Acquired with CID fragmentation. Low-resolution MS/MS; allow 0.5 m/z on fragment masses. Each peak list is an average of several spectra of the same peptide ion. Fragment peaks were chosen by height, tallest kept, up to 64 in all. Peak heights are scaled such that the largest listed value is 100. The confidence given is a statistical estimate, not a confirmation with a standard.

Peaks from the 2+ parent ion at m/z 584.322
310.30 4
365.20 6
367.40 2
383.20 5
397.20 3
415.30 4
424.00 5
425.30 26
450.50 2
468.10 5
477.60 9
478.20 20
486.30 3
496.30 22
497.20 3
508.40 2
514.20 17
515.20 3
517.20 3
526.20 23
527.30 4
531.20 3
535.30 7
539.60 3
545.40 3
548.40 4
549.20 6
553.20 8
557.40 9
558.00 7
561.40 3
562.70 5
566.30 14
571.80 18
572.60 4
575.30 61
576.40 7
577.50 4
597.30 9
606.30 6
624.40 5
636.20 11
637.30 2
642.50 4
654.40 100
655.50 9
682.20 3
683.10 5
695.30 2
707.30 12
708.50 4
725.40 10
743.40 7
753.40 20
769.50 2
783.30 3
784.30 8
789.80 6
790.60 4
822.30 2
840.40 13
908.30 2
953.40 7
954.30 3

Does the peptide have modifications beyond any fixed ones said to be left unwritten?
No.

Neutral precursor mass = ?
The expression (m/z − 1.00728) × 2 evaluates to 1166.629 Da.

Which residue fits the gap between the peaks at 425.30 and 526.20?
It works out to 100.90, which fits threonine (T) (residue mass 101.05).

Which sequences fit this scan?
  LTLSVGATPTAH (prob. 99%)

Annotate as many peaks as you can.
* 654.40 = y7
* 575.30 = precursor-18^2+
* 425.30 = y4
* 526.20 = y5
* 496.30 = b5-18
* 753.40 = y8
* 514.20 = b5
* 840.40 = y9 or b9
* 636.20 = y7-18
* 725.40 = b8-18
* 655.50 = y7 iso1
* 477.60 = y10^2+
* 597.30 = y6
* 743.40 = b8
* 953.40 = y10
* 624.40 = b7-18
* 642.50 = b7
* 527.30 = y5 iso1
* 415.30 = b4
* 515.20 = b5 iso1
* 397.20 = b4-18
* 497.20 = b5-18 iso1
* 954.30 = y10 iso1
* 486.30 = a5
* 637.30 = y7-18 iso1

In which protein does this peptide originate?
D-serine dehydratase (SPAC1039.06, Q9US35), residues 246 to 257.

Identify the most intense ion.
The ion observed at m/z 654.40 is y7. It represents the last 7 residues (GATPTAH), charge 1+.